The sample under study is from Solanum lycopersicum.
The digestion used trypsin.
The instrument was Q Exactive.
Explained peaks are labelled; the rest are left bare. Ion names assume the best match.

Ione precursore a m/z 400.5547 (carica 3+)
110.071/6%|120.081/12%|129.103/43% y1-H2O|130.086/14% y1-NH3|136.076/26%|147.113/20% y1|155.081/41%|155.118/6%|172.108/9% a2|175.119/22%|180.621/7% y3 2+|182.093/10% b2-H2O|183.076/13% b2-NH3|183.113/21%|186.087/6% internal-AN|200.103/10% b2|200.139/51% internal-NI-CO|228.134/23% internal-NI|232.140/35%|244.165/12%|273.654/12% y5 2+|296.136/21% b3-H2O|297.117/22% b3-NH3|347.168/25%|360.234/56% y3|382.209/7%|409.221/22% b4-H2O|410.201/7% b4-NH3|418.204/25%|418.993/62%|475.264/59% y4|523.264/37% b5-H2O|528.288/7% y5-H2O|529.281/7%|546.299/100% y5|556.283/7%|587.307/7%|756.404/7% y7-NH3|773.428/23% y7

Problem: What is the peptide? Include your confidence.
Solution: QANINIADGRK
Estimated confidence: 0.99
Could also be: none

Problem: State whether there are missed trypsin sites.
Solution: Missed after R10; count 1.

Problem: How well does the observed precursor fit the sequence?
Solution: The m/z should be 400.5546 in theory, so the error is +0.4 ppm.

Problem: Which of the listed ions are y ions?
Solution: y1, y3, y4, y5 and y7.